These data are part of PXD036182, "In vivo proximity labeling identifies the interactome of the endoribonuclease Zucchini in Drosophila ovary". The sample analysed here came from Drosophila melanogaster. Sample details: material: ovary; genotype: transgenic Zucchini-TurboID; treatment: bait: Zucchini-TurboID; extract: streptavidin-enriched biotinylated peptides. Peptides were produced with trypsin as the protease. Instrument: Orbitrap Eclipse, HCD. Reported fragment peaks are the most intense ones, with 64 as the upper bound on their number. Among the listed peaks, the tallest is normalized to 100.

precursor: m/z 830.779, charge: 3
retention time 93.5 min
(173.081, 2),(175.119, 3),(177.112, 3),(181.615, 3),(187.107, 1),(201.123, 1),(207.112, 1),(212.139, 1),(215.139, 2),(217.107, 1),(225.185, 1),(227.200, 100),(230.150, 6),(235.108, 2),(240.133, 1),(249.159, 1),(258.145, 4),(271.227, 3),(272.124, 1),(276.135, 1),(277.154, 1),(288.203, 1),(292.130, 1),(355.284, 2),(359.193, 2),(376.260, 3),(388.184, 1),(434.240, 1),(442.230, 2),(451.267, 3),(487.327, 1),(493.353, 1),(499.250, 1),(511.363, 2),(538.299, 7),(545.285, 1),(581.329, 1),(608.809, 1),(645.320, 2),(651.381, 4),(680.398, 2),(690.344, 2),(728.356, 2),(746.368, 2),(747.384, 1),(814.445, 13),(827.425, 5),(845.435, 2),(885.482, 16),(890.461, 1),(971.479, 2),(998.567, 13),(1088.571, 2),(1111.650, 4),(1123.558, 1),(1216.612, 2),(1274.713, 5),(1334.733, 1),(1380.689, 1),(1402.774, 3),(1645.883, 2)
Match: [Carbamidomethyl]-SLTTGQTVSGVQYLLAYLSYIR (0.70)
Peak identities: y1 (175.119), internal-VS (187.107), internal-TV (201.123), internal-AY-CO (207.112), internal-LT (215.139), a2 (230.150), internal-AY (235.108), b2-H2O (240.133), internal-YL-CO (249.159), b2 (258.145), internal-YL (277.154), y2 (288.203), internal-QY (292.130), b3 (359.193), internal-TTGQ (388.184), y3-NH3 (434.240), b4-H2O (442.230), y3 (451.267), b5-H2O (499.250), y4 (538.299), b6 (645.320), y5 (651.381), b7-H2O (728.356), b7 (746.368), y6 (814.445), b8-H2O (827.425), b8 (845.435), y7 (885.482), b10-H2O (971.479), y8 (998.567), y9 (1111.650), b12 (1216.612), y10 (1274.713), y11 (1402.774), y14 (1645.883)